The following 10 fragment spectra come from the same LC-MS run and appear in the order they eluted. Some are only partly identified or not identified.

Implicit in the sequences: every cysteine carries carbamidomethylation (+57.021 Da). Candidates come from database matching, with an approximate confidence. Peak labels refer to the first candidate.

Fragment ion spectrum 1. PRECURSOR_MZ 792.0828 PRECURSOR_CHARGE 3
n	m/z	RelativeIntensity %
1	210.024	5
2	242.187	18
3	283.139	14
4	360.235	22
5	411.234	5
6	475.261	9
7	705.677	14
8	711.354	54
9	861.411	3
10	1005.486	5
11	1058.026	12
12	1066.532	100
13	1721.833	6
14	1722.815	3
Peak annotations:
m/z 360.235: y3
m/z 1721.833: y14
m/z 861.411: y14(2+)
m/z 1066.532: y18(2+)
m/z 711.354: y18(3+)
m/z 242.187: b2
m/z 1058.026: y18-NH3(2+)
m/z 283.139: int. PGQ
m/z 411.234: int. KPGQ
ID: LKPGQKPQETYVEQCLNGRK selected as M+1
Match confidence: 0.55
Runners-up: anything else - 0.45

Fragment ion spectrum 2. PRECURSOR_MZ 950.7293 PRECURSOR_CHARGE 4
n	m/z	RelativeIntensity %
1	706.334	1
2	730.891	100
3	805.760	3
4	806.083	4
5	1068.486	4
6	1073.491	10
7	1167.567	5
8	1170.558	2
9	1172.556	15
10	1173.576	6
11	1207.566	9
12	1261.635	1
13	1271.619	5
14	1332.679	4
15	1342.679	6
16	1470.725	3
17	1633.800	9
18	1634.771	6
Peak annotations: -
ID: no reliable match

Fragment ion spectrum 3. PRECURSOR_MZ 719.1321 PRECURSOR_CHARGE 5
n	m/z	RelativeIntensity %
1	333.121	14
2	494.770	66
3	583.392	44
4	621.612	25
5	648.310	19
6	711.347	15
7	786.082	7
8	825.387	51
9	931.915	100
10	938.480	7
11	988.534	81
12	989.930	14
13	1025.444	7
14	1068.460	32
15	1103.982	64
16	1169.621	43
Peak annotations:
m/z 931.915: y14(2+)
m/z 621.612: y14(3+)
m/z 1068.460: y17(2+)
m/z 1103.982: y18(2+)
m/z 711.347: b7
m/z 825.387: b9
m/z 938.480: b10
m/z 333.121: int. TCA
ID: SHTVSAQGGITCAIASADPNDDWRWHMYDTVK selected as M+2
Match confidence: 0.60
Runners-up: anything else - 0.40

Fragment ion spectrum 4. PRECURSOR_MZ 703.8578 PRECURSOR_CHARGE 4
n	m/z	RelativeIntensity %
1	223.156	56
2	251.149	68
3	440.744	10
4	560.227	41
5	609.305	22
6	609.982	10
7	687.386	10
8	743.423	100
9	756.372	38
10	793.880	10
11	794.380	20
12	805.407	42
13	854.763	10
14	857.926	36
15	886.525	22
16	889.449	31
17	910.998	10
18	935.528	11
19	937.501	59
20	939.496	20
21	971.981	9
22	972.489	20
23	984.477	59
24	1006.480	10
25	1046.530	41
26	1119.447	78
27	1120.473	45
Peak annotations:
m/z 743.423: y7
m/z 440.744: y8(2+)
m/z 937.501: y9
m/z 793.880: y14(2+)
m/z 857.926: y15(2+)
m/z 609.982: y16(3+)
m/z 971.981: y17(2+)
m/z 251.149: b2
m/z 609.305: b6
m/z 756.372: b7
m/z 984.477: b9
m/z 223.156: a2
m/z 794.380: y14(2+) isotope
m/z 972.489: y17(2+) isotope
ID: HLDSVGFIDIKDNCFIGHGAIVMPR selected as M+1
Match confidence: 0.90
Mods: only the fixed ones | Organism: Pseudomonas putida

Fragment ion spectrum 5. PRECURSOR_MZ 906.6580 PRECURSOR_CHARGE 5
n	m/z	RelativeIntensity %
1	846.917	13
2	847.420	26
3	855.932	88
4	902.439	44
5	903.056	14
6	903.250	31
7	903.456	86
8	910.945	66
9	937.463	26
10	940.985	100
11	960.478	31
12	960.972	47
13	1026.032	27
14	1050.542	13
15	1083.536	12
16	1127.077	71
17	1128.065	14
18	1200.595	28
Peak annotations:
m/z 846.917: y14(2+)
m/z 910.945: y15(2+)
m/z 960.478: y16(2+)
m/z 937.463: b9
m/z 1050.542: b10
m/z 903.456: b17(2+)
m/z 902.439: y15-NH3(2+)
m/z 847.420: y14(2+) isotope
m/z 960.972: y16(2+) isotope
ID: LSTNHGDIVLQLDAEKAPLTTENFVQYVKDGHYNGTVFHR selected as M+2
Match confidence: 0.35
Runners-up: LSTNHGDIVLQLDAEKAPLTTEN[Deamidated]FVQYVKDGHYNGTVFHR selected as M+1 - 0.10; LSTNHGDIVLQLDAEKAPLTTENFVQYVKDGHYN[Deamidated]GTVFHR selected as M+1 - 0.10; anything else - 0.45
The extra dalton could be deamidation or an isotope peak.

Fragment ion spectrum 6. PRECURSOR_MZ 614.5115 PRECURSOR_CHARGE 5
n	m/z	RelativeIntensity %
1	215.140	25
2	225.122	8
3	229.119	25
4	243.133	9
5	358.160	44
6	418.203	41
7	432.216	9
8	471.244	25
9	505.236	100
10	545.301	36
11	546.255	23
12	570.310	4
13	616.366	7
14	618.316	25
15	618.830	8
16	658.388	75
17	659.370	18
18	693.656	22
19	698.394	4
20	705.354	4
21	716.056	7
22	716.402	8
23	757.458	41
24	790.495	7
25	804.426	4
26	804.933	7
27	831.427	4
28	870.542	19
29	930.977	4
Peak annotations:
m/z 418.203: y4
m/z 505.236: y5
m/z 618.316: y6
m/z 705.354: y7
m/z 243.133: b2
m/z 225.122: b2-H2O
m/z 215.140: a2
ID: ELESLLQEFHISHIRDNLGMSLSGGER selected as M+1
Match confidence: 0.60
Runners-up: anything else - 0.40

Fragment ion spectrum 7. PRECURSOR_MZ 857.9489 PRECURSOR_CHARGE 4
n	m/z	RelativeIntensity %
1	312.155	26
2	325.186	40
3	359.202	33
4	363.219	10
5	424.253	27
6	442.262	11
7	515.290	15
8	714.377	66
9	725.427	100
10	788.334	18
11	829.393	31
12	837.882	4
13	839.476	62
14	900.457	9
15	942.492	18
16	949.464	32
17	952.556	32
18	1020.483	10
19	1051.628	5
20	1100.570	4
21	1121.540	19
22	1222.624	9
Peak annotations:
m/z 359.202: y3
m/z 515.290: y5
m/z 725.427: y7
m/z 363.219: y7(2+)
m/z 839.476: y8
m/z 952.556: y9
m/z 1051.628: y10
m/z 442.262: b5
m/z 325.186: b4-H2O
m/z 424.253: b5-H2O
m/z 312.155: int. PVD
ID: GVVSVIMPVEDM[Oxidation]PHDANGTPVDVVLNPLGVPSR selected as M+2
Match confidence: 0.30
Runners-up: GVVSVIM[Oxidation]PVEDMPHDANGTPVDVVLNPLGVPSR selected as M+2 - 0.20; GVVSVIM[Oxidation]PVEDMPHDAN[Deamidated]GTPVDVVLNPLGVPSR selected as M+1 - 0.05; anything else - 0.45

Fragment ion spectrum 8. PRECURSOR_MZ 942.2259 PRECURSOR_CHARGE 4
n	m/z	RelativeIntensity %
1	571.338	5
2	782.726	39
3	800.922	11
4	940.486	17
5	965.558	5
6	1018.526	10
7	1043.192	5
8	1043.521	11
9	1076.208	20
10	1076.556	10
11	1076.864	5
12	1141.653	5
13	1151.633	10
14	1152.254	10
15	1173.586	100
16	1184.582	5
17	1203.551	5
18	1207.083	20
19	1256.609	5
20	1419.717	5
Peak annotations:
m/z 1141.653: y10
m/z 571.338: y10(2+)
m/z 800.922: y14(2+)
m/z 1043.521: y18(2+)
m/z 1173.586: y20(2+)
m/z 782.726: y20(3+)
m/z 1419.717: b16
ID: GTGPGGLVLAGHSDTVPYDEQLWASDPLKLIETDGR selected as M+1
Match confidence: 0.60
Runners-up: anything else - 0.40

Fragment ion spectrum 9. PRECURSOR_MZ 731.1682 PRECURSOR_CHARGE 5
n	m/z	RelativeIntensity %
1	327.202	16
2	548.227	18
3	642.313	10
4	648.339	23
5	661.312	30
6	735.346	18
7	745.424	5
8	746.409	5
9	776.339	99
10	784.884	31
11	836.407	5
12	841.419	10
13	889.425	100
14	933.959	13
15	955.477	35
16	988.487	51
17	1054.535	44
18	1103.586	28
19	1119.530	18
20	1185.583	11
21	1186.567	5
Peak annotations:
m/z 648.339: y6
m/z 836.407: y15(2+)
m/z 1054.535: b9
m/z 642.313: b11(2+)
m/z 735.346: b12(2+)
m/z 784.884: b13(2+)
m/z 841.419: b14(2+)
m/z 933.959: b16(2+)
ID: AINDIFHSRNDWVLGQISDCHALLNLGELAMK selected as M+1
Match confidence: 0.85
Runners-up: anything else - 0.15
Mods: only the fixed ones | Organism: Pseudomonas putida

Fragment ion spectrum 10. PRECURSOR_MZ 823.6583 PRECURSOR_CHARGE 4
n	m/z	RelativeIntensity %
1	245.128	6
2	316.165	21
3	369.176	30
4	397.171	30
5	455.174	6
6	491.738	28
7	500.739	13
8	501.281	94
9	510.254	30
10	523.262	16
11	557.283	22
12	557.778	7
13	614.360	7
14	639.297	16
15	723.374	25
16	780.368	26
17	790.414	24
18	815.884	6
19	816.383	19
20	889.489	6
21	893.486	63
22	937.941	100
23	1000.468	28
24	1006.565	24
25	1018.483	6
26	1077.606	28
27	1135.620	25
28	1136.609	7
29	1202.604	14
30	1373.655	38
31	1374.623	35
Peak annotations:
m/z 501.281: y5
m/z 614.360: y6
m/z 557.778: y10(2+)
m/z 1373.655: y13
m/z 780.368: y14(2+)
m/z 815.884: y15(2+)
m/z 937.941: y17(2+)
m/z 816.383: b9
m/z 1018.483: b11
m/z 1202.604: b13
m/z 316.165: y3-NH3
m/z 1000.468: b11-H2O
m/z 245.128: int. PF
ID: SPLAAGGDFTTLALTPFAWGSDFDTHLPASAR selected as M+1
Match confidence: 0.90
Mods: none | Organism: Pseudomonas putida

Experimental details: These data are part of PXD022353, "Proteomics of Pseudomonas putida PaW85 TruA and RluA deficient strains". The sample analysed here came from Pseudomonas putida KT2440. Conditions of this sample: strain: PaW85 (KT2440 isogenic); material: whole cells; genotype: truA deletion; medium: M9 glucose + casamino acids; time: mid-log phase. The digesting enzyme was trypsin. Instrument | LTQ Orbitrap XL.